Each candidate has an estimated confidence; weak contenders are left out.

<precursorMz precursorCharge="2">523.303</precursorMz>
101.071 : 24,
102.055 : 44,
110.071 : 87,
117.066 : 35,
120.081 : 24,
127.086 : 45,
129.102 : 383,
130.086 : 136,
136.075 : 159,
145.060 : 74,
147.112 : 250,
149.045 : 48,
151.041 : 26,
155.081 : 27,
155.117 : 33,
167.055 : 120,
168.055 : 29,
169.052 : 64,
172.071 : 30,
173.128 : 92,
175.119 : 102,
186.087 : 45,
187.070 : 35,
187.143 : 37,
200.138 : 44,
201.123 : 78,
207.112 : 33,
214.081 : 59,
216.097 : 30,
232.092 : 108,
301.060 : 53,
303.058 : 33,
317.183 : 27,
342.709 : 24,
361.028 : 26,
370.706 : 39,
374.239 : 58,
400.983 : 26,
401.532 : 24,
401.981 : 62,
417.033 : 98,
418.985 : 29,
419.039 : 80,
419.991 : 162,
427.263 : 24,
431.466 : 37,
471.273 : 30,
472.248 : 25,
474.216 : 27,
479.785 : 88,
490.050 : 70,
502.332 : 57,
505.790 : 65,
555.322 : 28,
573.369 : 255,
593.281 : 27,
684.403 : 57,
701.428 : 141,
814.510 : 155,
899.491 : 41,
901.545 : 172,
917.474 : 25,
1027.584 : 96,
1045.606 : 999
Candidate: SGSIQAKNLK
Conf.: 0.99
Chemical formula: C44H80N14O15 | Intensity explained: 39% | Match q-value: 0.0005 | From protein: Nexilin (NEXN, Q0ZGT2) | Position in protein: 440-449 | Observed mass: 1044.591 Da | Order not shown by the fragments: N8-L9
Ions assigned: 101.071 is imm(Q); 117.066 is a2; 129.102 is y1-H2O; 130.086 is y1-NH3; 145.060 is b2; 147.112 is y1; 214.081 is b3-H2O; 232.092 is b3; 374.239 is y3; 427.263 is int(AKNL); 471.273 is y9-NH3²⁺; 479.785 is y9²⁺; 502.332 is y4; 573.369 is y5; 684.403 is y6-NH3; 701.428 is y6; 814.510 is y7; 899.491 is b9; 901.545 is y8

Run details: Material from Homo sapiens was analysed. Protein cleavage by trypsin. Analysis was carried out on Q Exactive. Peaks come from MaxQuant's processed lists, in which most multiply charged fragments are given as 1+.